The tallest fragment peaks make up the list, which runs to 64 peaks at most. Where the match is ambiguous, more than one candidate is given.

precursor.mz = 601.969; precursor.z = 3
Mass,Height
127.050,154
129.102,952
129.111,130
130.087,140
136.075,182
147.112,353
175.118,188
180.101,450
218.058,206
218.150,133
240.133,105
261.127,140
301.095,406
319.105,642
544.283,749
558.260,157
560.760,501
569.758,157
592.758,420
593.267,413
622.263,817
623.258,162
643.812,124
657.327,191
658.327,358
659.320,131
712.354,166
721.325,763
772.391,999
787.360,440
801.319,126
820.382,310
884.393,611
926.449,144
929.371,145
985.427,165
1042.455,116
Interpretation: IM[Oxidation]KEELEKENPGNTR
ID confidence: 90%
Alternatives: none
Modified residues: oxidation on M2 | Formula: C74H126N22O28S | Calculated monoisotopic mass: 1802.8833 Da | Share of listed intensity explained: 24% | Cleavages seen: 6 of 14 | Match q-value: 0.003 | Stretches of unproven order: I1-M2, K3-E4, E5-K8, P11-T14
Fragment annotation: 772.391: y13++; 544.283: y5; 787.360: y7; 658.327: y6; 175.118: y1; 261.127: b2; 643.812: y11++

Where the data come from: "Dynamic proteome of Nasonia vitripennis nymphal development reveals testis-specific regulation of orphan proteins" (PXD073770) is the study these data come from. In terms of species, the sample is from Nasonia vitripennis. Protease used: trypsin. The data come from Q Exactive HF.